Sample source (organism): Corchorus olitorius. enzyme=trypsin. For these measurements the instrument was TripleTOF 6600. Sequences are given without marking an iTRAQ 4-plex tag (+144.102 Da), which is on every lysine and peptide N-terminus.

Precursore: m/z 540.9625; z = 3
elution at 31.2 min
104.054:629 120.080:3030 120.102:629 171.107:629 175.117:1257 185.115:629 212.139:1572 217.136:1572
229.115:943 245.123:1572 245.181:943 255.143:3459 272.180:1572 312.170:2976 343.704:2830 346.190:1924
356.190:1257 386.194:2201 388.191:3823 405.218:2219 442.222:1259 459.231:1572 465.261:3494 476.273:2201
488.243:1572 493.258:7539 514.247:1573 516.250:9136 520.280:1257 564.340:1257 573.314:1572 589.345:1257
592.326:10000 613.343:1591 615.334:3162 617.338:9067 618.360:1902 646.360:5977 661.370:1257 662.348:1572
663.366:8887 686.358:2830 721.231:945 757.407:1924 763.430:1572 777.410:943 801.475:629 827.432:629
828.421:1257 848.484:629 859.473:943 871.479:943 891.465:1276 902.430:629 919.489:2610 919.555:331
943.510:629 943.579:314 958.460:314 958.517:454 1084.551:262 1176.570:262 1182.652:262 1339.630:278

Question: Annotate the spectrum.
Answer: 120.080 immonium F | 175.117 y1 | 255.143 y2-NH3 | 272.180 y2 | 346.190 b3 | 356.190 y3-NH3 | 465.261 a4 | 493.258 b4 | 520.280 y4 | 592.326 b5 | 617.338 y5 | 663.366 b6 | 859.473 y7 | 891.465 b8 | 958.517 y8

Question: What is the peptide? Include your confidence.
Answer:
1. GSGFVAVEIPFTPR (prob. 99%)

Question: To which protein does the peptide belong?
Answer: Chaperonin ClpA/B (COLO4_37236, A0A1R3G2T9), residues 163 to 176.